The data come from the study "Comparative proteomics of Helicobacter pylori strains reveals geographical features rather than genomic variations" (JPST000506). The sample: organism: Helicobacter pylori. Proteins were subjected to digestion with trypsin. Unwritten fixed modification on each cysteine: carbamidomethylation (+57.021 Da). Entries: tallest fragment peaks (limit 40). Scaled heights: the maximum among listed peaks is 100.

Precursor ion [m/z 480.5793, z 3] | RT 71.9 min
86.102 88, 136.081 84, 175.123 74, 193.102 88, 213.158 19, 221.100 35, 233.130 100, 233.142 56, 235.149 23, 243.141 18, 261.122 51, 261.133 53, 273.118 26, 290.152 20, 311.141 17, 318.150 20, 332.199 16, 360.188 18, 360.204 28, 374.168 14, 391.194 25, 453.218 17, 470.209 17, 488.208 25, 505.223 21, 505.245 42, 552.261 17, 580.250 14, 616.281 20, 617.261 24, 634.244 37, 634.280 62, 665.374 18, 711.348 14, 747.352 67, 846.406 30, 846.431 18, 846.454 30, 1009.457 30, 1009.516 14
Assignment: GYIPYVIENTDR [99%]
Mods: none
Monoisotopic mass: 1438.7092 Da
Intensity explained: 48%
Bond coverage: 9 of 11
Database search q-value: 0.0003
Protein match: ATP-dependent Clp protease proteolytic subunit (clpP, P56156)
Taxon: Helicobacter pylori
Observed mass: 1438.716 Da
Residues the ladder does not order: G1-Y2, I3-P4
Matched peaks:
imm(Y)	136.081
y1	175.123
a2	193.102
b2	221.100
y2-NH3	273.118
y2	290.152
internal-PYV	360.204
y3-NH3	374.168
y3	391.194
y4-NH3	488.208
y4	505.245
y5-H2O	616.281
y5-NH3	617.261
y5	634.280
y6	747.352
y7	846.431
y8	1009.516